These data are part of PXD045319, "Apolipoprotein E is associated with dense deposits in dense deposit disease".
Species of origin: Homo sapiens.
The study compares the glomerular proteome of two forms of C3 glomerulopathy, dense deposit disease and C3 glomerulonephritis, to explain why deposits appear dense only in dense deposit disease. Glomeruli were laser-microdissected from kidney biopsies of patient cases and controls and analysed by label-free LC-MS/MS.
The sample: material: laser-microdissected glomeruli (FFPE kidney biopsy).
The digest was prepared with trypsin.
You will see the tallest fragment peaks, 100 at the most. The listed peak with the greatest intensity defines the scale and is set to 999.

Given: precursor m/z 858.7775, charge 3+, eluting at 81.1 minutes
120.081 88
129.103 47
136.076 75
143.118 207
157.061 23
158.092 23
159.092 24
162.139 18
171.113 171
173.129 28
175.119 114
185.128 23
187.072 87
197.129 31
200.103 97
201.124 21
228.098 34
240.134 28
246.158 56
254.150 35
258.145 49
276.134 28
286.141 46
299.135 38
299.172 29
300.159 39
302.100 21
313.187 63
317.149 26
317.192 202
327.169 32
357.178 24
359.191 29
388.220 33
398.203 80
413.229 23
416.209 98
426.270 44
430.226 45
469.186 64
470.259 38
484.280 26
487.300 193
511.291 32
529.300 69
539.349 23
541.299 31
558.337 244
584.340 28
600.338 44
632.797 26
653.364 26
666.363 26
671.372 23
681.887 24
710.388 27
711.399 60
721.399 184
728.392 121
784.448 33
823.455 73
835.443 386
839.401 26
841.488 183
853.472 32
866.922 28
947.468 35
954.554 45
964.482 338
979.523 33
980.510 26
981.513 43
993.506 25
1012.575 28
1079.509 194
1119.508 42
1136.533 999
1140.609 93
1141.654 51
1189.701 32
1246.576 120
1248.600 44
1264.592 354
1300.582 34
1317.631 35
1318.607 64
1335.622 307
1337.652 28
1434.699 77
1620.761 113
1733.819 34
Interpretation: AVSSAIAQLLGEVAQGN(+0.98)ENYAGIAAR
Probability: 0.99
Mods: deamidation on N17
Calculated monoisotopic mass: 2573.3085 Da
Bond coverage: 21 of 25
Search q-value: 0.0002
Source protein: Talin-1 (TLN1, Q9Y490)
Position in protein: 1097-1122
Neutral mass: 2573.311 Da
Matched peaks: 136.076 imm. Y, 143.118 a2, 158.092 y1-NH3, 171.113 b2, 175.119 y1, 185.128 int(AI), 187.072 int(GE), 200.103 int(AQ), 240.134 b3-H2O, 246.158 y2, 258.145 b3, 286.141 int(GEV), 299.172 int(VAQ), 302.100 int(GN(+0.98)E), 313.187 int(IAQ), 317.192 y3, 327.169 b4-H2O, 357.178 int(GEVA), 359.191 int(SSAI), 388.220 a5, 398.203 b5-H2O, 416.209 b5, 426.270 int(IAQL), 487.300 y5, 511.291 b6-H2O, 529.300 b6, 558.337 y6, 600.338 b7, 632.797 y12++, 710.388 b8-H2O, 721.399 y7, 728.392 b8, 823.455 b9-H2O, 835.443 y8, 841.488 b9, 947.468 y9-NH3, 954.554 b10, 964.482 y9, 1079.509 y10, 1119.508 y11-NH3, 1136.533 y11, 1140.609 b12, 1246.576 y12-H2O, 1264.592 y12, 1317.631 y13-H2O, 1318.607 y13-NH3, 1335.622 y13, 1434.699 y14, 1620.761 y16, 1733.819 y17